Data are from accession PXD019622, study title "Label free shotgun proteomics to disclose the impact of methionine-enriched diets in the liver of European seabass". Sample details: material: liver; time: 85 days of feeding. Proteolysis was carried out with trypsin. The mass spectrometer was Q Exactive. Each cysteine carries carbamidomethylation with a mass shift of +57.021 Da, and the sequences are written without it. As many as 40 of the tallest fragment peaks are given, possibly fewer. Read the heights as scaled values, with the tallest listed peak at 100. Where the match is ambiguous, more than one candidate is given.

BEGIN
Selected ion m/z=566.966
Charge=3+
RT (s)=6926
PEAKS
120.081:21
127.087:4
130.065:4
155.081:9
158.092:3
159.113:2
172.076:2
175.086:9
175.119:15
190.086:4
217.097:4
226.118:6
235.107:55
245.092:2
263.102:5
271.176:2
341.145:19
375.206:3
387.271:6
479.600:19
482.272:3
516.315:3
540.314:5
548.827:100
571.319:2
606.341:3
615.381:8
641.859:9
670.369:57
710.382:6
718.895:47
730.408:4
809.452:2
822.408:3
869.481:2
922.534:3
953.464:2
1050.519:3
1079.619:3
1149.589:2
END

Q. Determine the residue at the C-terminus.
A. Arginine (R).

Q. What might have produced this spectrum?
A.
1) DFPGADPLRDVEVLR (very high, 99%)

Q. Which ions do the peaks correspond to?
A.
* 120.081 = Imm-F
* 127.087 = int. PG-CO
* 155.081 = int. PG
* 158.092 = y1-NH3
* 175.119 = y1
* 226.118 = int. PGA
* 235.107 = a2
* 245.092 = b2-H2O
* 263.102 = b2
* 271.176 = y2-NH3
* 341.145 = int. PGAD
* 387.271 = y3
* 479.600 = y13 3+
* 482.272 = int. DPLR
* 516.315 = y4
* 540.314 = y9-NH3 2+
* 548.827 = y9 2+
* 606.341 = y10 2+
* 615.381 = y5
* 641.859 = y11 2+
* 670.369 = y12 2+
* 710.382 = y13-NH3 2+
* 718.895 = y13 2+
* 730.408 = y6
* 869.481 = y7-NH3
* 1079.619 = y9-NH3